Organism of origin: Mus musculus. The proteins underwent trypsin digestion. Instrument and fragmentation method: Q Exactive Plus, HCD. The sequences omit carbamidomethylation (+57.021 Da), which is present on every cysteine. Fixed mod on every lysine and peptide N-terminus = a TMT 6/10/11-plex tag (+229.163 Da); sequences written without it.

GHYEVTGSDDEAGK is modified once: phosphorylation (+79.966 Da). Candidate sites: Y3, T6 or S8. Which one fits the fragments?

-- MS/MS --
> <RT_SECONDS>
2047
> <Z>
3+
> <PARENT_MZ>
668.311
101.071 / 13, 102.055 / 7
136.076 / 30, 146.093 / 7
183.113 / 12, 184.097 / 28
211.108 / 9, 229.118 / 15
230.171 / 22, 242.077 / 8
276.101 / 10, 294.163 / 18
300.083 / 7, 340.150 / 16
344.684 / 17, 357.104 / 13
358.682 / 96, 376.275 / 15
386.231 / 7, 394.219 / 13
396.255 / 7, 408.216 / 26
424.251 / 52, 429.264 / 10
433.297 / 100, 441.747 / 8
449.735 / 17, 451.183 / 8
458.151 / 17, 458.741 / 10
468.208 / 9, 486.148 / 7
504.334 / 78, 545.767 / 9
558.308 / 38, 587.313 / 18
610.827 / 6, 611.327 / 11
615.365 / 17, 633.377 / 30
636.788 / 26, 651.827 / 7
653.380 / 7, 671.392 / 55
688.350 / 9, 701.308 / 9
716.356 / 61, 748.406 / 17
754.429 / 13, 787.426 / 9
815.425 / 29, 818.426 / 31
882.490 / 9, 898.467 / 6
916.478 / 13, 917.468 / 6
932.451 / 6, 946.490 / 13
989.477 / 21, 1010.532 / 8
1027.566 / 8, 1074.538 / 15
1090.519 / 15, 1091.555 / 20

The position is S8, as in GHYEVTGS[Phospho]DDEAGK. What is seen for b6(2+) at 458.741 and b6 at 916.478 fits S8 and does not fit T6. The signal assigned to b4(2+) at 358.682, b4 at 716.356 and b5 at 815.425 is compatible with S8 and not with Y3.

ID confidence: 99%
Peak assignments:
| m/z | ion |
|---|---|
| 102.055 | imm. E |
| 136.076 | imm. Y |
| 211.108 | EV-H2O internal |
| 229.118 | EV internal |
| 230.171 | cleaved tag |
| 294.163 | b3(2+) |
| 358.682 | b4(2+) |
| 376.275 | y1 |
| 396.255 | a2 |
| 408.216 | b5(2+) |
| 424.251 | b2 |
| 433.297 | y2 |
| 449.735 | b6-H2O(2+) |
| 458.741 | b6(2+) |
| 504.334 | y3 |
| 545.767 | y9-H3PO4(2+) |
| 587.313 | b3 |
| 615.365 | y4-H2O |
| 633.377 | y4 |
| 636.788 | b10-H3PO4(2+) |
| 701.308 | b11-H3PO4(2+) |
| 716.356 | b4 |
| 748.406 | y5 |
| 787.426 | a5 |
| 815.425 | b5 |
| 898.467 | b6-H2O |
| 916.478 | b6 |
| 932.451 | y7-H3PO4 |
| 989.477 | y8-H3PO4 |
| 1090.519 | y9-H3PO4 |